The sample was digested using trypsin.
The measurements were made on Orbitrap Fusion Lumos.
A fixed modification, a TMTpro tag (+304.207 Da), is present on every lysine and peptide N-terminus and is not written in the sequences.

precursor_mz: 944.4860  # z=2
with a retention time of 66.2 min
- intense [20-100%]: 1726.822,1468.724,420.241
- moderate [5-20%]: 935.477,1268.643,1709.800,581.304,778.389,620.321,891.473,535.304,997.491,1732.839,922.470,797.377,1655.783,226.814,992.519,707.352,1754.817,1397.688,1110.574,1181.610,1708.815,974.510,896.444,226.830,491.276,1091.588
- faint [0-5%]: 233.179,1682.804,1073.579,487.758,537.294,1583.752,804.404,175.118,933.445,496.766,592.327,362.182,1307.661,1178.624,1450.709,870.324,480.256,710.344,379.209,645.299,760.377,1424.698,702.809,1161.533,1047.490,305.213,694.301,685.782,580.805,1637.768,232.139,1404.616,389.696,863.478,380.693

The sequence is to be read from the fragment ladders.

In neutral form, the 2+ precursor at m/z 944.4860 has a mass of 1886.957 Da.

y ladder as read from the C-terminus, with water plus a proton (19.018) as the base:
y1 175.118: +156.100 = R
y2 232.139: +57.021 = G
y3 379.209: +147.070 = F
y4 480.256: +101.047 = T
y5 581.304: +101.048 = T
y6 710.344: +129.040 = E
y7 797.377: +87.033 = S
y8 896.444: +99.067 = V
y9 997.491: +101.047 = T
y10 1110.574: +113.083 = L/I
y11 1181.610: +71.036 = A
y12 1268.643: +87.033 = S
y13 1397.688: +129.045 = maybe E
y14 1468.724: +71.036 = A
The whole peptide (MH+) lies 419.24 above the last y ion, matching D with the terminal +304.21

b ions read from the N-terminal end; the starting point is a proton (1.007):
b1 420.241: +419.234 = D with the terminal +304.21
b2 491.276: +71.035 = A
b3 620.321: +129.045 = maybe E
b4 707.352: +87.031 = S
b5 778.389: +71.037 = A
b6 891.473: +113.084 = L/I
b7 992.519: +101.046 = T
b8 1091.588: +99.069 = V
b9 1178.624: +87.036 = S
b10 1307.661: +129.037 = E

These singly charged ions give only part of the sequence: DA{129.045}SALTVSETTFGR. L is written for L/I.

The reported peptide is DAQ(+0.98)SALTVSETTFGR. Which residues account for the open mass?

Q(+0.98) accounts for the 129.045 gap (calc. 129.043).
The peptide's calculated mass is 1886.955 Da.

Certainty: 99%
Explained peaks: 1468.724 = y_14, 420.241 = b_1, 935.477 = p-H2O 2+, 1268.643 = y_12, 581.304 = y_5, 778.389 = b_5, 620.321 = b_3, 891.473 = b_6, 997.491 = y_9, 797.377 = y_7, 992.519 = b_7, 707.352 = b_4, 1397.688 = y_13, 1110.574 = y_10, 1181.610 = y_11, 974.510 = b_7-H2O, 896.444 = y_8, 491.276 = b_2, 1091.588 = b_8, 1073.579 = b_8-H2O, 175.118 = y_1, 592.327 = a_3, 362.182 = y_3-NH3, 1307.661 = b_10, 1178.624 = b_9, 1450.709 = y_14-H2O, 480.256 = y_4, 710.344 = y_6, 379.209 = y_3, 760.377 = b_5-H2O, 305.213 = whole tag, 232.139 = y_2, 863.478 = a_6